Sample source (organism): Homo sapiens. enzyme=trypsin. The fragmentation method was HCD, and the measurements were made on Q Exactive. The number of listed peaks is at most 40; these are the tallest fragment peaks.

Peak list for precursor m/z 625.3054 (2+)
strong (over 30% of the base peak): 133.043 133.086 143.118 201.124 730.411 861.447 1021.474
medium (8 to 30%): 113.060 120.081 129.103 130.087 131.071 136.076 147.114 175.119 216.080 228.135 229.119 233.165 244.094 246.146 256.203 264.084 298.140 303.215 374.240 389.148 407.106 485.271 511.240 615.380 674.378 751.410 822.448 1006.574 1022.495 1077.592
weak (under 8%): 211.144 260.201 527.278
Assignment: DLC(+57.02)MDLQNLK, probability 99%
Mods: carbamidomethylation on C3
Chemical formula: C51H88N14O18S2
Calculated mass: 1248.5842 Da
Explained intensity: 57%
Cleavages seen: 7 of 9
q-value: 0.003
Measured neutral mass: 1248.596 Da
Residues the ladder does not order: D1-L2, L6-Q7
Assignments: y1 (147.114) | y2 (260.201) | y3 (374.240) | y5 (615.380) | y6 (730.411) | y7 (861.447) | y8 (1021.474) | y8^2+ (511.240) | b2 (229.119) | b3 (389.148) | y1-18 (129.103) | y1-17 (130.087) | y4-17 (485.271) | a2 (201.124) | NL internal (228.135) | C(+57.02)MD internal (407.106) | immonium C(cam) (133.043)